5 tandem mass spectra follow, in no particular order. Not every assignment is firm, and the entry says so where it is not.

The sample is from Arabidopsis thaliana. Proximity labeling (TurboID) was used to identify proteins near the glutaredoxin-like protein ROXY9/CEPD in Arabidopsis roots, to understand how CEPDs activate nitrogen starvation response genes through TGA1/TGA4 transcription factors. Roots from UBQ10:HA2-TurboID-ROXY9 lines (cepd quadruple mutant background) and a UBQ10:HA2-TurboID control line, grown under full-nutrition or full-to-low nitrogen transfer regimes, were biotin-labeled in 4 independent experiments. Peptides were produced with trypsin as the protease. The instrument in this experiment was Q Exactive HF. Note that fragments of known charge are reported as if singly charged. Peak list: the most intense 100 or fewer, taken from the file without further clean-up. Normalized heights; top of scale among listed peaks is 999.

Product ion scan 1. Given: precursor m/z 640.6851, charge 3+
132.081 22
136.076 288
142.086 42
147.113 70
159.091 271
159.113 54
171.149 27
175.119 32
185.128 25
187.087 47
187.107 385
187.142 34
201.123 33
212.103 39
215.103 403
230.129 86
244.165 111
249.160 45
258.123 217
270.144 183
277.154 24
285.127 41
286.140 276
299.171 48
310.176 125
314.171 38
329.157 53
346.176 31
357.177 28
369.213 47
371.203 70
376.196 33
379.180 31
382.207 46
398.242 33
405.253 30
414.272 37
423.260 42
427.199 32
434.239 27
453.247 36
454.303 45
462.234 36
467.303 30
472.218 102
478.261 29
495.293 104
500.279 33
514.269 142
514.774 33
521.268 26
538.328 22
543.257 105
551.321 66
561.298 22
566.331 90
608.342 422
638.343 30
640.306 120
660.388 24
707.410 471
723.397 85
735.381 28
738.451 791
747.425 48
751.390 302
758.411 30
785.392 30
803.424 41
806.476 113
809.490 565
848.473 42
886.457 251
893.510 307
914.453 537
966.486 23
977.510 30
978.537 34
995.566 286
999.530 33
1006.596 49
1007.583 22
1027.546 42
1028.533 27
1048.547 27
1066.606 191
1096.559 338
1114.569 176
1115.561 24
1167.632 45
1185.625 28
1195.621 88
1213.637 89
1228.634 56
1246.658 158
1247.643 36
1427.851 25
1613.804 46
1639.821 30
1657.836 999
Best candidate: AE(+14.02)RPPWYLSVVGGALYK - 85%
Modified residues: methylation on E2
Elemental formula: C92H138N22O23
Calculated mass: 1919.0305 Da
Error: +1.5 ppm
Peak assignments:
b7: 914.453
y7: 707.410
y6: 608.342
b2: 215.103
a2: 187.107
b9-H2O: 1096.559
y9: 893.510
b6: 751.390
Imm-Y: 136.076
Imm-W: 159.091
a7: 886.457
b9: 1114.569
b8(2+): 514.269
y2: 310.176
y8: 806.476
y10-NH3(2+): 495.293
b10: 1213.637
b10-H2O: 1195.621
a6: 723.397
b3: 371.203
y1: 147.113
y5: 551.321
y10: 1006.596
internal GGAL: 299.171
internal YL-CO: 249.160
b8: 1027.546
y3: 423.260
b8(2+) M+1: 514.774
b6(2+): 376.196
internal LS: 201.123
internal AL: 185.128
internal YL: 277.154

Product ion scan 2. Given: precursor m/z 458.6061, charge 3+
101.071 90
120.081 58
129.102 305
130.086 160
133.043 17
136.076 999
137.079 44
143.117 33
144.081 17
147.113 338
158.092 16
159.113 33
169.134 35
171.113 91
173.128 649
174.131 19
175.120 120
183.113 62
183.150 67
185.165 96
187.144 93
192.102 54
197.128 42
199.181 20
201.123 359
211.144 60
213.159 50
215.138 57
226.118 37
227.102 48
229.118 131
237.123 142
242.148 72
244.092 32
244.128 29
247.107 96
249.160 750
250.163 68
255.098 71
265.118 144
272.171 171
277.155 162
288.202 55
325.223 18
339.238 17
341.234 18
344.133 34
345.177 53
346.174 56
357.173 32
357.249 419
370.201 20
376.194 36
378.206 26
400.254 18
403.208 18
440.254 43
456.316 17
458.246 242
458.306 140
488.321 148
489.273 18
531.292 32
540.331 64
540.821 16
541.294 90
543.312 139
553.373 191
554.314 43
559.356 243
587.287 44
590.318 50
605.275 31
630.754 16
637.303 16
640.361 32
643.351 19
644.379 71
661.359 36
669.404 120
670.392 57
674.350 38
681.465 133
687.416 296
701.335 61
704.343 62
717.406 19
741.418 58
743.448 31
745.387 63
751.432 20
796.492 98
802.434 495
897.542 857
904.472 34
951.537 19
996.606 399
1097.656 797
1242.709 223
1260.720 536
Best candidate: LYTVTDKPVPIK - 99%
Modified residues: none
Elemental formula: C65H108N14O18
Calculated mass: 1372.7966 Da
Error: -0.1 ppm
Specificity: one end was not made by the enzyme
Peak assignments:
Imm-Y: 136.076
y8: 897.542
y10: 1097.656
a2: 249.160
internal TV-CO: 173.128
y11: 1260.720
y3: 357.249
y9: 996.606
internal TV: 201.123
y1: 147.113
y1-H2O: 129.102
y11-H2O: 1242.709
y5: 553.373
b2: 277.155
y1-NH3: 130.086
internal YT: 265.118
internal YT-CO: 237.123
y6: 681.465
y7: 796.492
internal YT-H2O: 247.107
a2 M+1: 250.163
internal PI-CO: 183.150
y10-H2O(2+): 540.331
internal TV-H2O: 183.113
internal PI: 211.144
internal TDK: 345.177
Imm-Y M+1: 137.079
internal PV: 197.128
internal PV-CO: 169.134
internal DK: 244.128
b3: 378.206
internal TV-CO M+1: 174.131
internal KPV: 325.223
y6(2+): 341.234
y3-H2O: 339.238
y4: 456.316
y10-NH3(2+): 540.821

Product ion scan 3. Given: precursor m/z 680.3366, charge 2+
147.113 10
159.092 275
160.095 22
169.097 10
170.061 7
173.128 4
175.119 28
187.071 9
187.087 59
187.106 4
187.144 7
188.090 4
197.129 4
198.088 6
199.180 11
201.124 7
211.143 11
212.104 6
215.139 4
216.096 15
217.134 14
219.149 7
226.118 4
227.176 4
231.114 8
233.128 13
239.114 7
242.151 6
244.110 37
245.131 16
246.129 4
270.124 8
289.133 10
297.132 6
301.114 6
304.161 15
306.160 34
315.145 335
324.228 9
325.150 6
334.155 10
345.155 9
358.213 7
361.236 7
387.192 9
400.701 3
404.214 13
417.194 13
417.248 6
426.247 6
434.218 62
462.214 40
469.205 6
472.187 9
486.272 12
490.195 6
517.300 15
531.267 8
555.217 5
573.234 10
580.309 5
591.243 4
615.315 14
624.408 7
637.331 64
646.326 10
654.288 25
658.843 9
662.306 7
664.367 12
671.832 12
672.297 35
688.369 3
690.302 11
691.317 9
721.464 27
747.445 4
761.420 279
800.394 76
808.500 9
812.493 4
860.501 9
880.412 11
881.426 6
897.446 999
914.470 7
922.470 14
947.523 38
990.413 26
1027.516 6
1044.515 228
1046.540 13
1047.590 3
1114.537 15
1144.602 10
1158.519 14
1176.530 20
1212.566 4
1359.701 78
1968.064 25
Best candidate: AGWFPYGYIER with an M+1 precursor - 99%
Modified residues: none
Elemental formula: C67H87N15O16
Calculated mass: 1357.6455 Da
Peak assignments:
y7: 897.446
b3: 315.145
Imm-W: 159.092
y8: 1044.515
y6: 800.394
y5: 637.331
a4: 434.218
b4: 462.214
internal GW: 244.110
internal WF-CO: 306.160
y1: 175.119
Imm-W M+1: 160.095
internal FP: 245.131
y2: 304.161
internal FP-CO: 217.134
y7-NH3: 880.412
internal WF: 334.155
y3: 417.248
b3-H2O: 297.132
y4: 580.309
y6(2+): 400.701

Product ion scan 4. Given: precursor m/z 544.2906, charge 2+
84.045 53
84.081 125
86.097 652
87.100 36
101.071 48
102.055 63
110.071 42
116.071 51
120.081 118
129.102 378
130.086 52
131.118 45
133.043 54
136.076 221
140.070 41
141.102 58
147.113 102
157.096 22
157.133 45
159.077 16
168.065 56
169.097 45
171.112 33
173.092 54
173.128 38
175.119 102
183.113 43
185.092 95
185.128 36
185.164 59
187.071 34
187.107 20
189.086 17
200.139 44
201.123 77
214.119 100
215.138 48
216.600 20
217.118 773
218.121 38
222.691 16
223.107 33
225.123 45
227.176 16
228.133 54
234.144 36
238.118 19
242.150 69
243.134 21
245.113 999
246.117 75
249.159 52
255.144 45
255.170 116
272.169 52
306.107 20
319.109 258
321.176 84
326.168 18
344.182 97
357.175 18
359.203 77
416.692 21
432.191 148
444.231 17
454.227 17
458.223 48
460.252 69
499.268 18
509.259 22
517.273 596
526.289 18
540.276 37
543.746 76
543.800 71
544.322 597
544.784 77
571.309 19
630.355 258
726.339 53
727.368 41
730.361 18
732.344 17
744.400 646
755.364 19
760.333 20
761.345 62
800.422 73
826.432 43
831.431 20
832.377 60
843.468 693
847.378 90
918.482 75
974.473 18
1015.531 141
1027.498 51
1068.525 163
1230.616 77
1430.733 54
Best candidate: TE(+14.02)VNLGTSPR - 90%
Modified residues: methylation on E2
Elemental formula: C45H78N14O17
Calculated mass: 1086.5669 Da
Error: -0.3 ppm
Peak assignments:
b2: 245.113
a2: 217.118
y8: 843.468
Imm-L/I: 86.097
y7: 744.400
y5: 517.273
y6: 630.355
y1: 175.119
internal VN: 214.119
b3: 344.182
internal SP: 185.092
y3: 359.203
b2 M+1: 246.117
y4: 460.252
internal NL: 228.133
y2: 272.169
internal E(+14.02)V-CO: 215.138
b4: 458.223
internal E(+14.02)V-H2O: 225.123
y2-NH3: 255.144
internal NL-CO: 200.139
y7-NH3: 727.368
a2 M+1: 218.121
Imm-L/I M+1: 87.100
internal LG: 171.112
internal SP-CO: 157.096
internal E(+14.02)V: 243.134
b5: 571.309
internal E(+14.02)VN: 357.175
b3-H2O: 326.168
internal TS: 189.086
internal GT: 159.077

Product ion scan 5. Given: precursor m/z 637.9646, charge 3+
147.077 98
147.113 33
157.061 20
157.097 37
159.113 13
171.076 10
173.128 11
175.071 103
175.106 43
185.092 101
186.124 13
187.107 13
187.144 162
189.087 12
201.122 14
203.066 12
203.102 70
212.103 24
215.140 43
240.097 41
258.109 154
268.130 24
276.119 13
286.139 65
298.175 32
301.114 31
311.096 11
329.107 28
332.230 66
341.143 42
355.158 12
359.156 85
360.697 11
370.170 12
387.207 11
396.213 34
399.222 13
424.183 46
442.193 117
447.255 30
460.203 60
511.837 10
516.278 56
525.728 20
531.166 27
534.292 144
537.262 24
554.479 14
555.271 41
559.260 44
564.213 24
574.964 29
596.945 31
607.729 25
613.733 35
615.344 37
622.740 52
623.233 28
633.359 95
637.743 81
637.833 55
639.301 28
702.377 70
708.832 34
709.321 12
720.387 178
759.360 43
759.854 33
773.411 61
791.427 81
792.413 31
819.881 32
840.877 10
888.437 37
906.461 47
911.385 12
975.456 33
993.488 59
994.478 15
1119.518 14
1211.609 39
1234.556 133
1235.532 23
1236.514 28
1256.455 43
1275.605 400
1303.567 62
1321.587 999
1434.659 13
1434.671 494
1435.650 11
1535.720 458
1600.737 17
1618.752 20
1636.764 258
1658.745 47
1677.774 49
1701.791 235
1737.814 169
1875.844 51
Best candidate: SSTT(-18.01)TISDGSSDASVSDGKK - 25%; else SSTTTISD(-18.01)GSSDASVSDGKK - 20%; else SSTTTISDGSSD(-18.01)ASVSDGKK - 15%; else SST(-18.01)TTISDGSSDASVSDGKK - 10%
These differ only in where the modification sits.
Peak assignments for the first candidate:
y14-H2O: 1321.587
y15-H2O: 1434.671
y16-H2O: 1535.720
y17: 1636.764
y7: 720.387
y18: 1737.814
internal TI-CO: 187.144
b3-H2O: 258.109
y5: 534.292
y13-H2O: 1234.556
b5-H2O: 442.193
b2: 175.071
internal TT(-18.01): 185.092
a2: 147.077
y6: 633.359
b4: 359.156
y8: 791.427
y7-H2O: 702.377
y3: 332.230
internal TT(-18.01)T: 286.139
y8-H2O: 773.411
b5: 460.203
y10: 993.488
y5-H2O: 516.278
y9: 906.461
internal TI: 215.140
b4-H2O: 341.143
b6-H2O: 555.271
y9-H2O: 888.437
internal TT(-18.01)-CO: 157.097
y6-H2O: 615.344
y8(2+): 396.213
y1: 147.113
internal T(-18.01)TI: 298.175
y4: 447.255
internal TT(-18.01)T-H2O: 268.130
y13-NH3: 1235.532
y17-H2O: 1618.752
b2-H2O: 157.061
y12-H2O: 1119.518
internal IS: 201.122
internal SV: 187.107
internal GK: 186.124
internal TT(-18.01)TI: 399.222
internal SV-CO: 159.113
b3: 276.119
internal SD: 203.066
internal ST: 189.087
internal IS-CO: 173.128
y8-H2O(2+): 387.207
y7(2+): 360.697
internal ST-H2O: 171.076